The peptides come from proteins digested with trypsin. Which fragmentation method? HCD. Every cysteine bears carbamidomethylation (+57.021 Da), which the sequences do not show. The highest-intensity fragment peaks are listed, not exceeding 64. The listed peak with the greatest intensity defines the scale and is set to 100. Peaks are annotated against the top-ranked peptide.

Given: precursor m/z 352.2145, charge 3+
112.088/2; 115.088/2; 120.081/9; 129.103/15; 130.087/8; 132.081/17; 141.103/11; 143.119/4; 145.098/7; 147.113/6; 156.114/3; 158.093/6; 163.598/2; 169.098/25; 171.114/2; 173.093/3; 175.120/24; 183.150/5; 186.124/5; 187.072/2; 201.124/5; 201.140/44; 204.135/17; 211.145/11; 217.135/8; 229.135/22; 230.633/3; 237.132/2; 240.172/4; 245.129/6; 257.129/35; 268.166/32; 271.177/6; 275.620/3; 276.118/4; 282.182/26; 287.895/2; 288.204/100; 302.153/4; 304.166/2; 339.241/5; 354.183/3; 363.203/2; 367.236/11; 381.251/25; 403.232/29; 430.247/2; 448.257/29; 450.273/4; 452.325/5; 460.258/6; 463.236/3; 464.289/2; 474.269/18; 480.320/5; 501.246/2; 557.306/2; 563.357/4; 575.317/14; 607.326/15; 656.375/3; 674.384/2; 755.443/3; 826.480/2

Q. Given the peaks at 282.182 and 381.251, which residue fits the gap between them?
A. The spacing comes out at 99.069. That corresponds to valine (V), residue mass 99.068.

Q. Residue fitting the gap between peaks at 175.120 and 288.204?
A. Delta = 113.084; match: leucine or isoleucine (L/I) (residue mass 113.084).

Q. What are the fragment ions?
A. y1 +R at 175.120; y2 +L at 288.204; y3 +D at 403.232; y4 +A at 474.269; y5 +T at 575.317; y6 +V at 674.384; b2 +LP at 211.145; b3 +A at 282.182; b4 +V at 381.251; b5 +V at 480.320; y1-NH3 at 158.093; y2-NH3 at 271.177; y5-H2O at 557.306; y6-H2O at 656.375; y7-H2O at 755.443; y8-H2O at 826.480; b6-H2O at 563.357; a2 at 183.150; a5 at 452.325; internal PA-CO at 141.103; internal AV-CO at 143.119; internal TA-CO at 145.098; internal PA at 169.098; internal AV at 171.114; internal TA at 173.093; internal AD at 187.072; internal VT at 201.124; internal PAV at 268.166; internal PAVV at 367.236; imm. R-NH3 at 112.088

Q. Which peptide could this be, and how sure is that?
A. LPAVVTADLR
Assignment confidence: 99%

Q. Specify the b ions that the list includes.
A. b2, b3, b4 and b5.

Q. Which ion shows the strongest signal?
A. What appears at m/z 288.204 is y2, namely the last 2 residues (LR), charge 1+.

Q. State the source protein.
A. Electron transfer flavoprotein subunit beta (ETFB, P38117), residues 177 to 186.